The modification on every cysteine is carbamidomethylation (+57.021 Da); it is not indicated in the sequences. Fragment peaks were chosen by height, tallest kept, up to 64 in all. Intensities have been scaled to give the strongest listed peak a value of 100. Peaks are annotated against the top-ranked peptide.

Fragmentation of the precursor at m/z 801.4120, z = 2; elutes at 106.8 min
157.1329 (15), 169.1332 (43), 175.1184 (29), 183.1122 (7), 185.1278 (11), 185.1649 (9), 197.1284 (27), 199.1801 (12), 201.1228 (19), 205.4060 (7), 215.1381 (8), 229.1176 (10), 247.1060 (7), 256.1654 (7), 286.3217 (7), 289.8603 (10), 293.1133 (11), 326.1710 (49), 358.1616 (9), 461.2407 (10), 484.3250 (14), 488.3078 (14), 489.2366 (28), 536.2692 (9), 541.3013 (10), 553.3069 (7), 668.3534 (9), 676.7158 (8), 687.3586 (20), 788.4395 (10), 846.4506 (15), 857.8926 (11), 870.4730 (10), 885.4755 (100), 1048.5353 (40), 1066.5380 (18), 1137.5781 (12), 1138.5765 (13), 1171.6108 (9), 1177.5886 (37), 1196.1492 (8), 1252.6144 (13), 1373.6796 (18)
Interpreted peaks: 175.12: y(1) +R; 788.44: y(8); 885.48: y(9) +P; 1048.54: y(10) +Y; 1177.59: y(11) +E; 1373.68: y(13) +PV; 687.36: y(13)++; 229.12: b(2) +EV; 326.17: b(3) +P; 536.27: b(5)-H2O; 201.12: a(2); 169.13: int(VP-CO); 197.13: int(VP); 215.14: int(TI); 293.11: int(EY); 489.24: int(PVEY)
Assignment: EVPVEYPGTIVAGDR
Confidence in the match: 99%
Mods: none | Molecular formula: C71H112N18O24 | Calculated monoisotopic mass: 1600.8097 Da | Share of listed intensity explained: 62% | Backbone bonds with an ion: 7 of 14 | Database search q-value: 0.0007 | From protein: Acriflavin resistance protein AcrE (acrE, O66917) | Order taken from the database: E1-V2, G8-D14

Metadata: Sample species: Aquifex aeolicus. Conditions of this sample: strain: VF5; material: cells; medium: SME mineral medium with thiosulfate under H2/CO2; time: late exponential phase; extract: total protein extract (5% SDS), S-Trap digestion. Cleavage enzyme: trypsin. Data were collected with HCD fragmentation on Q Exactive.